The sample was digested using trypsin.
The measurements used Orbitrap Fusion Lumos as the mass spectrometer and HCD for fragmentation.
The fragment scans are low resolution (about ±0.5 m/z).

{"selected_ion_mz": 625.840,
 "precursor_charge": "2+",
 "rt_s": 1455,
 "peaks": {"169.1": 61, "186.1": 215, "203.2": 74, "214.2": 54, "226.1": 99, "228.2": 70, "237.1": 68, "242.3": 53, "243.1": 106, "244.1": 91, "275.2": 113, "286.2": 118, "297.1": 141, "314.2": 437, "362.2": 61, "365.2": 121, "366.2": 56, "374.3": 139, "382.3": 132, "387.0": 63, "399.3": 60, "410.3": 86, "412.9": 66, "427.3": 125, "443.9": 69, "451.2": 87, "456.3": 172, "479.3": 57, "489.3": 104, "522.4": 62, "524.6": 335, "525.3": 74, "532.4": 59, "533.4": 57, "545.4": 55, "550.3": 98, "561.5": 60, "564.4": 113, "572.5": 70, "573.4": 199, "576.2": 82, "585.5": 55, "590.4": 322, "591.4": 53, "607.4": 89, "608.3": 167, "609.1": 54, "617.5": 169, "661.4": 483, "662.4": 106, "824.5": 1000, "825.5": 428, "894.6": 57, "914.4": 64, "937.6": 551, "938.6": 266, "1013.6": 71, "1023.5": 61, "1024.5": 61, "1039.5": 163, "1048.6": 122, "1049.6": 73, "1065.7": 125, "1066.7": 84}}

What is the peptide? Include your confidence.
1. ANQLYATDVKK	99%

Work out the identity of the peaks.
b2-17 (169.1); b2 (186.1); y2 (275.2); a3 (286.2); b3-17 (297.1); b3 (314.2); y3 (374.3); a4 (399.3); b4-17 (410.3); y7(2+) (412.9); b4 (427.3); y4 (489.3); y9-18(2+) (524.6); y5-17 or b5-17 (573.4); y5 or b5 (590.4); y6 (661.4); y6+i (662.4); y7 (824.5); y7+i (825.5); y8 (937.6); y8+i (938.6); y9-17 (1048.6); y9-17+i (1049.6); y9 (1065.7); y9+i (1066.7)

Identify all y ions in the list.
y2, y3, y4, y6, y7, y8 and y9.

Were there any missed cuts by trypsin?
1, namely after K10.

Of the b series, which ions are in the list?
b2, b3 and b4.